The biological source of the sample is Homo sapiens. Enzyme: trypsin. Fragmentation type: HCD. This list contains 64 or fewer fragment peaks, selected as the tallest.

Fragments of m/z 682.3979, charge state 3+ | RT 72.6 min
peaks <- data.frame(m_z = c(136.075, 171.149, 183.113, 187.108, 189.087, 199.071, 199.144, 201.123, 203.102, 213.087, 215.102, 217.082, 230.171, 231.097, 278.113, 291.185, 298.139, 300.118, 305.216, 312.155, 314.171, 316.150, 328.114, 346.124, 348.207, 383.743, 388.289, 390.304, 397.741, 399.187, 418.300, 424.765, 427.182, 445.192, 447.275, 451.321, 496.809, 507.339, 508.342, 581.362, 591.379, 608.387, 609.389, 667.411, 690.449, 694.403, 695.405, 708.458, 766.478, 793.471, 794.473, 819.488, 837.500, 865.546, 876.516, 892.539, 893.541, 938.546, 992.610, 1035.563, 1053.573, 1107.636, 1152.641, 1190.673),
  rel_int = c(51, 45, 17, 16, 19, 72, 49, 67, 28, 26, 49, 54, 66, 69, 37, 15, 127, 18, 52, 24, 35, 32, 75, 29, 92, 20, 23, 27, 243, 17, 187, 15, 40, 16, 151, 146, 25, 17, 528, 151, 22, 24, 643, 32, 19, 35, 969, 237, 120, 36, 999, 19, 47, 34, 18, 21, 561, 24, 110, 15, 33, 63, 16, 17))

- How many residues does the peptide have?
  Residues: 13.

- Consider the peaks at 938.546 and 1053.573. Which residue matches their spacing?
  A residue mass of 115.027, that of aspartate (D), matches the observed gap of 115.027.

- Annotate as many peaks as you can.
  136.075 imm. Y; 171.149 int(VV-CO); 183.113 int(VT-H2O); 187.108 int(VD-CO); 189.087 int(DT-CO); 199.071 int(DT-H2O); 199.144 int(VV); 201.123 int(VT); 203.102 int(TE-CO); 213.087 int(TE-H2O); 215.102 int(VD); 217.082 int(DT); 231.097 int(TE); 278.113 int(YN); 298.139 int(VDT-H2O); 305.216 cleaved tag; 314.171 int(VVD); 316.150 int(VDT); 328.114 int(DTE-H2O); 346.124 int(DTE); 390.304 a1; 418.300 b1; 445.192 int(VDTE); 451.321 y1; 508.342 y2; 581.362 b2; 591.379 y3-H2O; 609.389 y3; 667.411 a3; 690.449 y4-H2O; 695.405 b3; 708.458 y4; 766.478 a4; 794.473 b4; 819.488 y5-H2O; 837.500 y5; 865.546 a5; 876.516 b5-NH3; 893.541 b5; 938.546 y6; 992.610 b6; 1035.563 y7-H2O; 1053.573 y7; 1107.636 b7; 1152.641 y8; 1190.673 b8-H2O

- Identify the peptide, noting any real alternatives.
  (+304.21)-LYNVVVDTEVTGK(+304.21) (0.99)

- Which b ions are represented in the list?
  b1, b2, b3, b4, b5, b6 and b7.

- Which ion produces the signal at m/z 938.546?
  The signal at m/z 938.546 is annotated y6: the last 6 residues (TEVTGK), charge 1+.

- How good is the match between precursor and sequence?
  A theoretical m/z of 682.3973 puts the error at +0.8 ppm.

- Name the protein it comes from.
  Structural maintenance of chromosomes protein 2 (SMC2, O95347), residues 549 to 561.